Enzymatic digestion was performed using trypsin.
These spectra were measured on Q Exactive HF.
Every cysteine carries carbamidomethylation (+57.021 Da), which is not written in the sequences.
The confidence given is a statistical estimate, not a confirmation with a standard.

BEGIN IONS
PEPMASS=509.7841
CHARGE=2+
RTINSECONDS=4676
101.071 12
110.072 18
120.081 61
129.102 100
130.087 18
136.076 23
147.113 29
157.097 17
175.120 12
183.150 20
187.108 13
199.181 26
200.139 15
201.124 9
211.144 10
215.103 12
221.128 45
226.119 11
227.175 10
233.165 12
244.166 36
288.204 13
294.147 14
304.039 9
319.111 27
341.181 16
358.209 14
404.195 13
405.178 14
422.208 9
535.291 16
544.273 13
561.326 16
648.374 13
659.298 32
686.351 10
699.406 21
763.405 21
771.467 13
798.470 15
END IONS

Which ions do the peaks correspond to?
101.071: immonium Q | 129.102: a2 | 130.087: y1-NH3 | 147.113: y1 | 157.097: b2 | 294.147: y2 | 358.209: y3-CH4SO | 404.195: y3-H2O | 405.178: y3-NH3 | 422.208: y3 | 535.291: y4 | 648.374: y5 | 699.406: y6-CH4SO | 763.405: y6 | 798.470: y7-CH4SO

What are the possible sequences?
{"GVVDLIQM(ox)K": "very strong"}

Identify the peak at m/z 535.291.
Identity of m/z 535.291: y4 - the last 4 residues (IQMK), charge 1+.

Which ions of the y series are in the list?
y1, y2, y3, y4, y5 and y6.